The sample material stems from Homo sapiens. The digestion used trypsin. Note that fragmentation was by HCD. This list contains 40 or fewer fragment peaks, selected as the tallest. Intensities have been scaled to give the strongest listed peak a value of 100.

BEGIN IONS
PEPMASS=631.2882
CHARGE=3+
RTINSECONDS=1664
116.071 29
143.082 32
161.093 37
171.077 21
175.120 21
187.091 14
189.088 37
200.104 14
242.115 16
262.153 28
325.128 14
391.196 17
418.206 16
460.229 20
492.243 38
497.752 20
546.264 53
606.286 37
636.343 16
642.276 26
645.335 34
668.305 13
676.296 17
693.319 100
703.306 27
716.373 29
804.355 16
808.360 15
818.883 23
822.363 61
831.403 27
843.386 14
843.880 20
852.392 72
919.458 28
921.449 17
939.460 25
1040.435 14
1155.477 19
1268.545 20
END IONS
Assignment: STAQVHLDSMESNTESR, probability 0.99
Theoretical neutral mass: 1890.8378 Da; Precursor mass error: +2.6 ppm; Protein match: Photoreceptor-specific nuclear receptor (NR2E3, Q9Y5X4); Position in protein: 126-142; Species: Homo sapiens; Measured neutral mass: 1890.843 Da
Fragment annotation: {"y1": 175.120, "y2": 262.153, "y3": 391.196, "y4": 492.243, "y5": 606.286, "y6": 693.319, "y7": 822.363, "y9": 1040.435, "y11": 1268.545, "y12 2+": 703.306, "y15 2+": 852.392, "b2": 189.088, "b9": 939.460, "y6-NH3": 676.296, "y7-H2O": 804.355, "y14-NH3 2+": 808.360, "y15-H2O 2+": 843.386, "y15-NH3 2+": 843.880, "b2-H2O": 171.077, "b3-H2O": 242.115, "b8-NH3 2+": 418.206, "b9-H2O": 921.449, "a2": 161.093, "AQ internal": 200.104}